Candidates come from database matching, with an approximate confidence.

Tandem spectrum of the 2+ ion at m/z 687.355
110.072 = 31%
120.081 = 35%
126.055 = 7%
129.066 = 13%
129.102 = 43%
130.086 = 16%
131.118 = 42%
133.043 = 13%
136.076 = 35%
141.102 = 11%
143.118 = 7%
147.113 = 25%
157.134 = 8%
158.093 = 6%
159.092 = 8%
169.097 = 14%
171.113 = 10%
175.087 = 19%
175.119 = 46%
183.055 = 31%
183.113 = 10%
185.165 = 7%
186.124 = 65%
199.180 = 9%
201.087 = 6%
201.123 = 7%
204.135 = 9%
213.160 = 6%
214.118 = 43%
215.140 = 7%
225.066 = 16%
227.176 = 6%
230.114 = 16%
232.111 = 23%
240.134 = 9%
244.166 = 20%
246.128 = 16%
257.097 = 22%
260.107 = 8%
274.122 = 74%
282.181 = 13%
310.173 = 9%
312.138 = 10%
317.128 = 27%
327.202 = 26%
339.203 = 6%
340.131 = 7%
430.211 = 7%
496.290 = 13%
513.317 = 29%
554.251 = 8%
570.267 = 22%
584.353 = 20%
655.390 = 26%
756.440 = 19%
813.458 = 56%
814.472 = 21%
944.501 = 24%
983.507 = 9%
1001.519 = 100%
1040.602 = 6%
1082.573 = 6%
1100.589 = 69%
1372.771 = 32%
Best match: IC(+57.02)VGMGTAAPAAVR - confident
Formula: C57H100N18O17S2
Bonds covered: 9 of 13
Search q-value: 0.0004
Residues the ladder does not order: I1-C2, P10-V13
Peak assignments: 133.043 is Imm-C(cam), 158.093 is y1-NH3, 175.119 is y1, 230.114 is int GTA, 240.134 is int AAP, 246.128 is a2, 274.122 is b2, 317.128 is int C(+57.02)VG, 339.203 is int PAAV, 430.211 is b4, 496.290 is y5-NH3, 513.317 is y5, 584.353 is y6, 655.390 is y7, 756.440 is y8, 813.458 is y9, 944.501 is y10, 983.507 is y11-H2O, 1001.519 is y11, 1082.573 is y12-H2O, 1100.589 is y12

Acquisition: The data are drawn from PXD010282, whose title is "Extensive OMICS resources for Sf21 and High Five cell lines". Species listed for the study: Spodoptera frugiperda and Trichoplusia ni. Recorded for this sample: strain: Sf21; material: cells; extract: tryptic peptides, high pH reversed-phase prefractionated; method: MaxQuant Andromeda peak list, HCD FTMS. Proteolysis: trypsin. Processing: isotope clusters collapsed and converted to charge 1; other peaks left as measured.